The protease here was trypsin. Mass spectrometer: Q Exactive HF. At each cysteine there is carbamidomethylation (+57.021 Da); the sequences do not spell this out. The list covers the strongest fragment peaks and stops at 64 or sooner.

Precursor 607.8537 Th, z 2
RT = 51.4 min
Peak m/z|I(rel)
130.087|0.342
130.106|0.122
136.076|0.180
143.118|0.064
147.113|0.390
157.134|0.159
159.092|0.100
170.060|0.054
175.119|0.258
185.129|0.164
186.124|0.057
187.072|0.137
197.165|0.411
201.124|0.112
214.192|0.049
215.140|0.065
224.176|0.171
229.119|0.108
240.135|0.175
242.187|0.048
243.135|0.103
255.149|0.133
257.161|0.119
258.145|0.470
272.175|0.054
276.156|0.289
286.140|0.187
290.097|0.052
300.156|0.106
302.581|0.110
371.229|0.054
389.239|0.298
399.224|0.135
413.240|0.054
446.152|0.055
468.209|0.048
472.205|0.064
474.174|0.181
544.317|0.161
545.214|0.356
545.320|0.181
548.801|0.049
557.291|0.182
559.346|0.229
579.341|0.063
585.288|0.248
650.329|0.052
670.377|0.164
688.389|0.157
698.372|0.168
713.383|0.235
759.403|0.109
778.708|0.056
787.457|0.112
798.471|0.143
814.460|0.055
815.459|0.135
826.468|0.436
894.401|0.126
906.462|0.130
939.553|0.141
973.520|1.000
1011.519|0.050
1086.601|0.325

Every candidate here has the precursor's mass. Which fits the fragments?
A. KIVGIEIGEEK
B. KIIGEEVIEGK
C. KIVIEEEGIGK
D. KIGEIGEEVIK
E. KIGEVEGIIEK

Option E, KIGEVEGIIEK.

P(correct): 0.99
Interpreted peaks:
- y(1)-NH3, 130.087
- y(1), 147.113
- internal-GE, 187.072
- internal-EV-CO, 201.124
- a(2), 214.192
- internal-IE-CO, 215.140
- b(2)-H2O, 224.176
- internal-EV, 229.119
- b(2), 242.187
- internal-IE, 243.135
- y(2)-H2O, 258.145
- y(2), 276.156
- internal-GEV, 286.140
- internal-IGE, 300.156
- y(3)-H2O, 371.229
- y(3), 389.239
- internal-IGEV, 399.224
- internal-EGII, 413.240
- y(5), 559.346
- y(6)-H2O, 670.377
- y(6), 688.389
- b(7), 713.383
- y(7), 787.457
- a(8), 798.471
- b(8), 826.468
- b(9), 939.553
- y(9), 973.520
- y(10), 1086.601